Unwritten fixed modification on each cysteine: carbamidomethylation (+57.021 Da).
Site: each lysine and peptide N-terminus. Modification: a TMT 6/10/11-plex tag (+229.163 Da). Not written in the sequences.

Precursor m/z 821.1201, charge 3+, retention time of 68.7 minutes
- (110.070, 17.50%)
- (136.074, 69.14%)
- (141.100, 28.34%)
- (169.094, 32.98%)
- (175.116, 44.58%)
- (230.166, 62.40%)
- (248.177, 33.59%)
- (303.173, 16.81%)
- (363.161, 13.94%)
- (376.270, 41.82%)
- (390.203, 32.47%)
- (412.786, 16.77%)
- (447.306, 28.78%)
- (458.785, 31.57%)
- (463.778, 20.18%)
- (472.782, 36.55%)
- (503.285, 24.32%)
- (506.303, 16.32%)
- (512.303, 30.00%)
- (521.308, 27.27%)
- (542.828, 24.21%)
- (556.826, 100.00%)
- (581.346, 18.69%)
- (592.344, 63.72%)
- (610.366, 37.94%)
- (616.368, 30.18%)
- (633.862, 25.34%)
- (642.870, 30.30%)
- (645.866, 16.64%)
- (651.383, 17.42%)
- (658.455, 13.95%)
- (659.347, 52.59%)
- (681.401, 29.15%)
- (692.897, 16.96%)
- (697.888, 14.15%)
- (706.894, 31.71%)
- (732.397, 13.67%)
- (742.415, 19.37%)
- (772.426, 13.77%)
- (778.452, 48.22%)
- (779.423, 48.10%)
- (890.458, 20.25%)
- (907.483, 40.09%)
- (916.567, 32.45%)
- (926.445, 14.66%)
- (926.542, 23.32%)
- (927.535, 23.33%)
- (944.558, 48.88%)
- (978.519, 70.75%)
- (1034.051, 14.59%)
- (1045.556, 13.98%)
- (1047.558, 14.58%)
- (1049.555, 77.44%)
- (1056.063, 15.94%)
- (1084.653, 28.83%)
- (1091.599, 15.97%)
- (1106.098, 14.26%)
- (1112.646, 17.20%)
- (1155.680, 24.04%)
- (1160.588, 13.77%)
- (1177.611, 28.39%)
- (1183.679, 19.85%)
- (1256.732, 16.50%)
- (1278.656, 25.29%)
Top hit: RVTITGSPAATQAAQYLISQR
Estimated probability: 99%
Mods: only the fixed ones | Mass error: -10.8 ppm | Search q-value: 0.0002 | Source protein: RNA-binding protein Nova-2 (Nova2, A0A1W2P872) | Protein positions: 456-476 | Organism: Mus musculus
Fragment annotation:
175.116: y1
303.173: y2
390.203: y3
503.285: y4
616.368: y5
779.423: y6
907.483: y7
978.519: y8
1049.555: y9
1177.611: y10
1278.656: y11
944.558: b7
472.782: b7^2
521.308: b8^2
1112.646: b9
556.826: b9^2
1183.679: b10
592.344: b10^2
642.870: b11^2
706.894: b12^2
742.415: b13^2
890.458: y7-NH3
1160.588: y10-NH3
926.542: b7-H2O
927.535: b7-NH3
463.778: b7-H2O^2
512.303: b8-H2O^2
633.862: b11-H2O^2
697.888: b12-H2O^2
916.567: a7
1084.653: a9
1155.680: a10
141.100: int(PA-CO)
169.094: int(PA)
363.161: int(AQY)
136.074: immonium Y
230.166: tag ion

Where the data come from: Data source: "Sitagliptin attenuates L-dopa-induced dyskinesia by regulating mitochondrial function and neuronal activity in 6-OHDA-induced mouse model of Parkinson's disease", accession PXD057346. The sample originates from Mus musculus. Experimental condition: run type: fraction series; material: striatum; mixed conditions: vehicle + L-dopa and sitagliptin + L-dopa; fraction: fraction 03. Enzymatic digestion was performed using trypsin. Fragmentation: HCD; instrument: Orbitrap Exploris 240.